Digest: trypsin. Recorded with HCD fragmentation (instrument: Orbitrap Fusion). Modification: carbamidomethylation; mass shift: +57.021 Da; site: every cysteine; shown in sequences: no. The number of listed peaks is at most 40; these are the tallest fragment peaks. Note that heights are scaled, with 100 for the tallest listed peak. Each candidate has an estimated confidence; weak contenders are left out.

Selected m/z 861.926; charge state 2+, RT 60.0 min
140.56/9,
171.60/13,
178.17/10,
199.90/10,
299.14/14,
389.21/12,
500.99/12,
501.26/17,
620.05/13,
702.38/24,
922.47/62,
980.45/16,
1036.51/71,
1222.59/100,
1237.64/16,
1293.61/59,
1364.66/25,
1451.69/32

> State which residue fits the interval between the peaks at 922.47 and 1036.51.
Here the gap is 114.04, a match for asparagine (N) with its residue mass of 114.04.

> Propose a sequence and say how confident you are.
SALSAAWNGYLEAVDR
ID confidence: 0.99

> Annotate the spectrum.
1222.59 y10 | 1036.51 y9 | 922.47 y8 | 1293.61 y11 | 1451.69 y13 | 1364.66 y12 | 702.38 y6 | 501.26 b6 | 389.21 y3

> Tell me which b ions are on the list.
b6.

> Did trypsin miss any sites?
None present.